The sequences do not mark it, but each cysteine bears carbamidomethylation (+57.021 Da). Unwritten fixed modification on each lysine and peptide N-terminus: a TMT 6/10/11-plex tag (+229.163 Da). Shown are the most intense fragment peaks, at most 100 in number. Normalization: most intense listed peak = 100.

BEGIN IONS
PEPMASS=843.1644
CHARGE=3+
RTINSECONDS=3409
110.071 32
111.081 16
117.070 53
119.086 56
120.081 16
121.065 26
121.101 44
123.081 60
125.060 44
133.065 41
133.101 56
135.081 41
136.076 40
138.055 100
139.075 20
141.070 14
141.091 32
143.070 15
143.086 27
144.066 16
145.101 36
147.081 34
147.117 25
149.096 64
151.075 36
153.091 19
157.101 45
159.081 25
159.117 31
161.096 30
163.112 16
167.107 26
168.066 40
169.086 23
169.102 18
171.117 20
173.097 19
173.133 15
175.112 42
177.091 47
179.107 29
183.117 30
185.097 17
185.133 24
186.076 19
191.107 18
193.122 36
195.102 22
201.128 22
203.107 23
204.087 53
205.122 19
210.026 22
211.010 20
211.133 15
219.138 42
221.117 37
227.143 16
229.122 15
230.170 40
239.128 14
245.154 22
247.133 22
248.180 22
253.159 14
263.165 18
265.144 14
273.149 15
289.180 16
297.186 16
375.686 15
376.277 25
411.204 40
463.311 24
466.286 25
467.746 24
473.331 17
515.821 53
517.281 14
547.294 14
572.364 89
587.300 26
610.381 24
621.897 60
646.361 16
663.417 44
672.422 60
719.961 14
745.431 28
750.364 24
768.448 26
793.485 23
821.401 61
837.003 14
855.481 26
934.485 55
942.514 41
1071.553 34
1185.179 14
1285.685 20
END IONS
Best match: SQKEVLVTIESSGTFSK
Probability correct: 0.99
Competing matches: n/a
Chemical formula: C104[13C]12H194N23[15N]3O35
Theoretical neutral mass: 2526.4514 Da
Precursor mass error: +7.9 ppm
Bonds covered: 12 of 16
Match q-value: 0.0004
Neutral mass: 2526.471 Da
Peak annotations: 120.081 -> F immonium, 230.170 -> cleaved tag, 376.277 -> y1+, 463.311 -> y2+, 466.286 -> b4++, 515.821 -> b5++, 572.364 -> b6++, 610.381 -> y3+, 621.897 -> b7++, 663.417 -> b8-H2O++, 672.422 -> b8++, 719.961 -> b9-H2O++, 768.448 -> y5+, 793.485 -> b10++, 837.003 -> b11++, 855.481 -> y6+, 942.514 -> y7+, 1071.553 -> y8+, 1285.685 -> y10+

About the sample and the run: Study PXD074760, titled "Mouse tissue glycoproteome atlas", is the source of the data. The biological source of the sample is Mus musculus. The sample: strain: C57BL/6N; material: small intestine; extract: glycopeptide enriched (ZIC-HILIC); sex: 5 male and 5 female mice plus pooled reference in one TMT set. Proteins were digested with trypsin. Precursors were fragmented using HCD; instrument: Orbitrap Exploris 240.